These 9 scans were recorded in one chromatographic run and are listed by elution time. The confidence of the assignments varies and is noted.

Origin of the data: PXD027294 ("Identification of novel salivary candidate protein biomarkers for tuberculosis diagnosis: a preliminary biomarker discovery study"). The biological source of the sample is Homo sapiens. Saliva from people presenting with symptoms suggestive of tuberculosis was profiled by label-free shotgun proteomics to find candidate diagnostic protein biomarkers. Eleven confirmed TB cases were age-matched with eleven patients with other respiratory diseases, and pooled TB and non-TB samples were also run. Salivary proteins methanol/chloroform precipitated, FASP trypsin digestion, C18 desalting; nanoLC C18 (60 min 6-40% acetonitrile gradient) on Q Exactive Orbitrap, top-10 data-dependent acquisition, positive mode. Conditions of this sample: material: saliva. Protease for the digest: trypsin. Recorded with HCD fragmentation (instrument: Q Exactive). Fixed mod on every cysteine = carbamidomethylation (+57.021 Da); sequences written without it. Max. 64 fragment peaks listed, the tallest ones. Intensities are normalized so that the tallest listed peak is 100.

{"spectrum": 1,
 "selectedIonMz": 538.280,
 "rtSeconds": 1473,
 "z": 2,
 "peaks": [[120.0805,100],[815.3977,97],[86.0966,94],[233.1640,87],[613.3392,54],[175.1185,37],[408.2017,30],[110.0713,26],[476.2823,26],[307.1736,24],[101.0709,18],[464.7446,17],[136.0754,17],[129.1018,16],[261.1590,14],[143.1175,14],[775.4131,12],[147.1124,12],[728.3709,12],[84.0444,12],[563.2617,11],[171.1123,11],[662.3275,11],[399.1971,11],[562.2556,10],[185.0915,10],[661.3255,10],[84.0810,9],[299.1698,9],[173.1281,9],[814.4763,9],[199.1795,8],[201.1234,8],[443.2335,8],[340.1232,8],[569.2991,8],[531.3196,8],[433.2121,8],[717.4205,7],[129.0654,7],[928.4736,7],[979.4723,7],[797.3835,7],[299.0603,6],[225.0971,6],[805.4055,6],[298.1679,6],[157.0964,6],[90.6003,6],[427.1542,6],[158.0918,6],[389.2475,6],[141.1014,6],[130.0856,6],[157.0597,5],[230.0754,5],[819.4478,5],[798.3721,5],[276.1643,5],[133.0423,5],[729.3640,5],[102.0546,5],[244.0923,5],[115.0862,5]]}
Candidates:
#1 FISDHSITR (0.99)
Calculated mass: 1074.5458 Da
Share of listed intensity explained: 68%
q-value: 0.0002
Taxon: Homo sapiens
Peak annotations:
175.1185,y_1
276.1643,y_2
389.2475,y_3
476.2823,y_4
613.3392,y_5
307.1736,y_5(2+)
728.3709,y_6
815.3977,y_7
408.2017,y_7(2+)
928.4736,y_8
464.7446,y_8(2+)
261.1590,b_2
158.0918,y_1-NH3
298.1679,y_5-H2O(2+)
797.3835,y_7-H2O
798.3721,y_7-NH3
399.1971,y_7-H2O(2+)
233.1640,a_2
173.1281,internal-IS-CO
201.1234,internal-IS
225.0971,internal-HS
340.1232,internal-SDH
427.1542,internal-SDHS
86.0966,Imm-L/I
110.0713,Imm-H
120.0805,Imm-F

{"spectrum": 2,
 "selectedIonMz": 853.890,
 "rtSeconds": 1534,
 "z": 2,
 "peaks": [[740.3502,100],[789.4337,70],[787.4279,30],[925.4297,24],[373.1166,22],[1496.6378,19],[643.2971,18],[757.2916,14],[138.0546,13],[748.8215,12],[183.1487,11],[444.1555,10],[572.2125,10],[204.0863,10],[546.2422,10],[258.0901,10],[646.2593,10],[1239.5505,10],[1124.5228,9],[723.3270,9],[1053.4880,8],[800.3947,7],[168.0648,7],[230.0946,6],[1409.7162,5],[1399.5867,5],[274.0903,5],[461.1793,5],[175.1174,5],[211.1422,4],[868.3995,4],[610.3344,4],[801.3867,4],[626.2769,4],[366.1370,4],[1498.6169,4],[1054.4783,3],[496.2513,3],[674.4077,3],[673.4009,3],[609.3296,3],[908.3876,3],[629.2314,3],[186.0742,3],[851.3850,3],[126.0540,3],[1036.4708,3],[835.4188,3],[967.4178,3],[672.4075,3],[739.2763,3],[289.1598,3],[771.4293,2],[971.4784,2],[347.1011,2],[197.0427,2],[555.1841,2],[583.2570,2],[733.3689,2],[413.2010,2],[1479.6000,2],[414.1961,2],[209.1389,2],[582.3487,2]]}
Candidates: unknown

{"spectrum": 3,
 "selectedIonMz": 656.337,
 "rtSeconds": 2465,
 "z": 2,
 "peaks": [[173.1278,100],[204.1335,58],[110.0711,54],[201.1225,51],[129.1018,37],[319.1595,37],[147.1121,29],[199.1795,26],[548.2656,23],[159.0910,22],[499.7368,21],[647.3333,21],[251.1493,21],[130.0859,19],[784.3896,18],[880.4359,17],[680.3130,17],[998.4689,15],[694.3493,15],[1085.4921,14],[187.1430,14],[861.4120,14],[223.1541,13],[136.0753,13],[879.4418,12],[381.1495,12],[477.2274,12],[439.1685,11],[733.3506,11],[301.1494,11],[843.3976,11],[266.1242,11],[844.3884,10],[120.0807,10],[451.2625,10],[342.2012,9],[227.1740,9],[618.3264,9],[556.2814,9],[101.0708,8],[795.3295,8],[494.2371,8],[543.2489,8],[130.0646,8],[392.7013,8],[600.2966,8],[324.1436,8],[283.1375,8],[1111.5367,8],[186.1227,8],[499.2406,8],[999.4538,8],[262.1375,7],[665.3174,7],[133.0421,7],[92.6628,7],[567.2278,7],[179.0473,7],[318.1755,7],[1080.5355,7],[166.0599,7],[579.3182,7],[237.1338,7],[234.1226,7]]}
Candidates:
#1 ILDWHVANTDK (0.99)
Calculated mass: 1310.6619 Da
Share of listed intensity explained: 33%
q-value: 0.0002
Taxon: Homo sapiens
Peak annotations:
147.1121,y_1
262.1375,y_2
477.2274,y_4
548.2656,y_5
647.3333,y_6
784.3896,y_7
392.7013,y_7(2+)
1085.4921,y_9
543.2489,y_9(2+)
227.1740,b_2
342.2012,b_3
129.1018,y_1-H2O
130.0859,y_1-NH3
266.1242,y_5-NH3(2+)
199.1795,a_2
439.1685,internal-DWH
110.0711,Imm-H
159.0910,Imm-W

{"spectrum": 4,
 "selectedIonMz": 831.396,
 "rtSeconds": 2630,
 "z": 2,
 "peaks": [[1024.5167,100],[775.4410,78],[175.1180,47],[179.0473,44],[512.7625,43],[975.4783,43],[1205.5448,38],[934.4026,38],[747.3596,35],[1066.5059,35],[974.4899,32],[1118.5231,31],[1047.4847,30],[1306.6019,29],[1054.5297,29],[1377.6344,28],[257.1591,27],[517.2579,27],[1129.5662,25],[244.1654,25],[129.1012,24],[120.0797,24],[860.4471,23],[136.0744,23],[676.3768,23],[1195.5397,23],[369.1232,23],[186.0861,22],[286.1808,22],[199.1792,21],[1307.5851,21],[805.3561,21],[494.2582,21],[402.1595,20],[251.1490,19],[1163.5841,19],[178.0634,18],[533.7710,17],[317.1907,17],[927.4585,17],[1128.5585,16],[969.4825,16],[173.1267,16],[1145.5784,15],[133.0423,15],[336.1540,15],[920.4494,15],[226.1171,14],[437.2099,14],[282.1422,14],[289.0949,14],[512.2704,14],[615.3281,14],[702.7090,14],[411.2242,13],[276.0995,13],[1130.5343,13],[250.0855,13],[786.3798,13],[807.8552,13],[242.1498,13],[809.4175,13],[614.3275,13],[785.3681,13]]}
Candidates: unknown

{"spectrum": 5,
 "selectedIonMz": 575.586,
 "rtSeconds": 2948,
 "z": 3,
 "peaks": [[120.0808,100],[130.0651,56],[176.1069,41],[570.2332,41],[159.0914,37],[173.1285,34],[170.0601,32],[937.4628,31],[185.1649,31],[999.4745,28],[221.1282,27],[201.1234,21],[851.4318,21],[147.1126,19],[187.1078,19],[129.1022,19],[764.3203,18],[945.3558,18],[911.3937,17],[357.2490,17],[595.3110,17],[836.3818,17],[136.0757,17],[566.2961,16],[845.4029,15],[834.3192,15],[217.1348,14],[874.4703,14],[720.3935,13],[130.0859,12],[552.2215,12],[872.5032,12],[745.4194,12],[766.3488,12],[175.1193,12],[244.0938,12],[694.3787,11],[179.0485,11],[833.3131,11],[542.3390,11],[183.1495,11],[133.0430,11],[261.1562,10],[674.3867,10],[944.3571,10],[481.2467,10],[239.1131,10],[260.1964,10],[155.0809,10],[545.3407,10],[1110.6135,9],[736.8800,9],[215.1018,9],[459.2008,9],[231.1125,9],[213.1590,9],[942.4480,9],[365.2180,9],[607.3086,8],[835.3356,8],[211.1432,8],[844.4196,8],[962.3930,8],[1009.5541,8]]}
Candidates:
#1 CPPSQPFFNEDQMK (0.90)
Calculated mass: 1723.7334 Da
Share of listed intensity explained: 22%
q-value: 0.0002
Taxon: Homo sapiens
Peak annotations:
147.1126,y_1
764.3203,y_6
911.3937,y_7
570.2332,b_5
129.1022,y_1-H2O
130.0859,y_1-NH3
552.2215,b_5-H2O
133.0430,a_1
120.0808,Imm-F

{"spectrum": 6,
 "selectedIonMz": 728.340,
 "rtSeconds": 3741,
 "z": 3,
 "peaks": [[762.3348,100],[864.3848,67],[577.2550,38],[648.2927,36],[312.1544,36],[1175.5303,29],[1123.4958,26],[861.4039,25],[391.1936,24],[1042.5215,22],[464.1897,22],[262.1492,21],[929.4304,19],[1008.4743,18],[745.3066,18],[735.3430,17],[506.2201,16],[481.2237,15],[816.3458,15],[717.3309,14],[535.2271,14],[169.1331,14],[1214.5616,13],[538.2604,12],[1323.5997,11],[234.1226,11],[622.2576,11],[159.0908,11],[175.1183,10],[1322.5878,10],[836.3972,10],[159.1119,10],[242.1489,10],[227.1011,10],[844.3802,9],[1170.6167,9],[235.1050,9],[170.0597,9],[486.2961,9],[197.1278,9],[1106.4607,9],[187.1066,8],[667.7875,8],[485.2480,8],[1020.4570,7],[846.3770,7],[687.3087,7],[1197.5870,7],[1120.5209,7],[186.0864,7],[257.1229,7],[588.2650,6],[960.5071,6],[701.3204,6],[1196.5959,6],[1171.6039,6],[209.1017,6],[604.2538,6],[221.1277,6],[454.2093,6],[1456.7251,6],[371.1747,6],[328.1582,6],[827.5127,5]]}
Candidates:
#1 YYHASLEPVDFVNAADESR (0.99)
Calculated mass: 2181.9967 Da
Share of listed intensity explained: 71%
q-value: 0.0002
Taxon: Homo sapiens
Peak annotations:
175.1183,y_1
262.1492,y_2
391.1936,y_3
506.2201,y_4
577.2550,y_5
648.2927,y_6
762.3348,y_7
861.4039,y_8
1008.4743,y_9
1123.4958,y_10
464.1897,b_3
535.2271,b_4
622.2576,b_5
735.3430,b_6
864.3848,b_7
481.2237,b_8(2+)
1175.5303,b_10
588.2650,b_10(2+)
1322.5878,b_11
745.3066,y_7-NH3
844.3802,y_8-NH3
1106.4607,y_10-NH3
604.2538,b_5-H2O
717.3309,b_6-H2O
846.3770,b_7-H2O
169.1331,internal-PV-CO
186.0864,internal-NA
197.1278,internal-PV
209.1017,internal-HA
227.1011,internal-EP
257.1229,internal-NAA
312.1544,internal-PVD
1323.5997,b_11 M+1

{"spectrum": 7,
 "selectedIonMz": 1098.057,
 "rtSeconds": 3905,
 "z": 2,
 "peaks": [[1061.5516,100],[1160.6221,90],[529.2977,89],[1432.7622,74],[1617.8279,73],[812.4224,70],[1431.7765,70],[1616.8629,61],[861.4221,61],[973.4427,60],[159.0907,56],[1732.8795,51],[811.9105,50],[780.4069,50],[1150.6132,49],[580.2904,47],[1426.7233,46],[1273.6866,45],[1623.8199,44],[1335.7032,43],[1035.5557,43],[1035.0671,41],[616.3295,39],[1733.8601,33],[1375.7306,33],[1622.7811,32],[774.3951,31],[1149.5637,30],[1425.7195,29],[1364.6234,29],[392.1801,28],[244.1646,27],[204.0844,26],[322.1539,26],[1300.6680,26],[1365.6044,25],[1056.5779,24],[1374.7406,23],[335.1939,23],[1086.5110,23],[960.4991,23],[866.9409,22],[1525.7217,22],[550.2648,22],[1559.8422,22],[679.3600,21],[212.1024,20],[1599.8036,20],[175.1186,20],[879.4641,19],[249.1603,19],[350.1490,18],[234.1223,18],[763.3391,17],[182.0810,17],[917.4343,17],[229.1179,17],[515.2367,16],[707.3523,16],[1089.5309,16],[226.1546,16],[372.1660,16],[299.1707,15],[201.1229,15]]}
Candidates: no confident match

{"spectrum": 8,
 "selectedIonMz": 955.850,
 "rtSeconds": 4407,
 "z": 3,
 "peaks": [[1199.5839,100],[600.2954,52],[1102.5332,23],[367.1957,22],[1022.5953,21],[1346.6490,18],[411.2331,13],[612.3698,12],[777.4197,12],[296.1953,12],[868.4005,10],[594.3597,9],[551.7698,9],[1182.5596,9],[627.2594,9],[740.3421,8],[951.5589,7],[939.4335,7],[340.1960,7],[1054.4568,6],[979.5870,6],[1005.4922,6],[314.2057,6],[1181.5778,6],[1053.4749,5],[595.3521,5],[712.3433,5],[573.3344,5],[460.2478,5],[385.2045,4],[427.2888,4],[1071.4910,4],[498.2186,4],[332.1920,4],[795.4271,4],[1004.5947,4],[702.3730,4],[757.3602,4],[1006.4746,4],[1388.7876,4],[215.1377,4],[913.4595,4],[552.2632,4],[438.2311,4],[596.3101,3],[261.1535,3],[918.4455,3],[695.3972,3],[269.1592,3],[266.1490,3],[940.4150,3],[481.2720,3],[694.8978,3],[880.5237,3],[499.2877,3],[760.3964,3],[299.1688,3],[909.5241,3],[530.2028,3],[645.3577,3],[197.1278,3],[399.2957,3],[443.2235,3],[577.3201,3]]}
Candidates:
#1 VTVLGQPKANPTVTLFPPSSEELQANK (0.80)
#2 VTLVGQPKANPTVTLFPPSSEELQANK (0.10)
These differ by one swap of neighbours.
Peak annotations (first sequence):
261.1535,y_2
332.1920,y_3
460.2478,y_4
573.3344,y_5
702.3730,y_6
918.4455,y_8
1005.4922,y_9
1102.5332,y_10
551.7698,y_10(2+)
1199.5839,y_11
600.2954,y_11(2+)
1346.6490,y_12
695.3972,b_7
443.2235,y_4-NH3
1181.5778,y_11-H2O
1182.5596,y_11-NH3
1388.7876,b_14-H2O
694.8978,b_14-H2O(2+)
197.1278,internal-TL-H2O
215.1377,internal-TL
296.1953,internal-TVL-H2O
299.1688,internal-LGQ
314.2057,internal-TVL
411.2331,internal-GQPK
498.2186,internal-PPSSE
530.2028,internal-PSSEE
627.2594,internal-PPSSEE

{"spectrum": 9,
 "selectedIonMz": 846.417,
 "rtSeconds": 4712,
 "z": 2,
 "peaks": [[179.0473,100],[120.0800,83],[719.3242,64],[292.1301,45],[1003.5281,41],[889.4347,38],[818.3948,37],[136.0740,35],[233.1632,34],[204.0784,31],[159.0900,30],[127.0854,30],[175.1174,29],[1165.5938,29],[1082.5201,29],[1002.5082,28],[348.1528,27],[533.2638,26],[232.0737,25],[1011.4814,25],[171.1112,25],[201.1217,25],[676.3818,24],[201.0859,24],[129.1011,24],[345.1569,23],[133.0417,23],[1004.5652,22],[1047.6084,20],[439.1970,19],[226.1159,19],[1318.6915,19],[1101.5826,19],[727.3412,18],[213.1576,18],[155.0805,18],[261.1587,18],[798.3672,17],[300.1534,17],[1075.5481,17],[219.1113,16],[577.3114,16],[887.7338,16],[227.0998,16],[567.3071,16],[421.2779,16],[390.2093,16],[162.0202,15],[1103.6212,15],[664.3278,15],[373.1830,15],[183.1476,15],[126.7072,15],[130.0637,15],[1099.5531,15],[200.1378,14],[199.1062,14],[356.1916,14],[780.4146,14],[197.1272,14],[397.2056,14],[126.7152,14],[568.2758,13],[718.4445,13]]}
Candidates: no reliable match